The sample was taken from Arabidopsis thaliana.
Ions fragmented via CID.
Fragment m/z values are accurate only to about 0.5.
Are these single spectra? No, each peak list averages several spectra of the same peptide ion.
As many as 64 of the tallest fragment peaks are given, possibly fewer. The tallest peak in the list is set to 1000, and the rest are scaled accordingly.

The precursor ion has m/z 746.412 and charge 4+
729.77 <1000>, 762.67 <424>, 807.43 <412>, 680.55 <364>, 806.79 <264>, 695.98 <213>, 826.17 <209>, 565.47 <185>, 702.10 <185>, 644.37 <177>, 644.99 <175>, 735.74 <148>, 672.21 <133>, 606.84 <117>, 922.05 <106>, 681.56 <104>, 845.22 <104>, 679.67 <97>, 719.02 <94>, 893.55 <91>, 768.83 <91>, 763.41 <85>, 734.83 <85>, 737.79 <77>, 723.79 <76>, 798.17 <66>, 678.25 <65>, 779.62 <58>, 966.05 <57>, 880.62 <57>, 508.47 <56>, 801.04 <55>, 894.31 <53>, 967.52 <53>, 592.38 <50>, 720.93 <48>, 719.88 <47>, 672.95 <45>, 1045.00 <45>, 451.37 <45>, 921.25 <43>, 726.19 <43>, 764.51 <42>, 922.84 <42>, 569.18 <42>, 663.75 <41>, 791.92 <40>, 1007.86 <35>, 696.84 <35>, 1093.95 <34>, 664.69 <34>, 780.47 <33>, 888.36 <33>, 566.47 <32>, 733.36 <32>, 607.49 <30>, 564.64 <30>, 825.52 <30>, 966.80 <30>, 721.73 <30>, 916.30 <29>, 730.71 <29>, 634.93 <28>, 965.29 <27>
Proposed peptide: (itraq8)-TADGDEGGK(itraq8)HQLITATVN(deam)GGK(itraq8)
Estimated confidence: 0.99
Not ruled out: -
Monoisotopic mass: 2981.6186 Da; Share of listed intensity explained: 35%
Identified fragments: [(451.37, "y1+"), (508.47, "y2+"), (565.47, "y3+"), (680.55, "y4+"), (779.62, "y5+"), (880.62, "y6+"), (592.38, "b3+"), (893.55, "b6+"), (606.84, "b12+++"), (702.10, "b15+++"), (735.74, "b16+++"), (768.83, "b17+++"), (826.17, "b19+++"), (845.22, "b20+++"), (762.67, "b17-H2O+++ or y5-NH3+"), (566.47, "y3+ isotope"), (681.56, "y4+ isotope"), (780.47, "y5+ isotope")]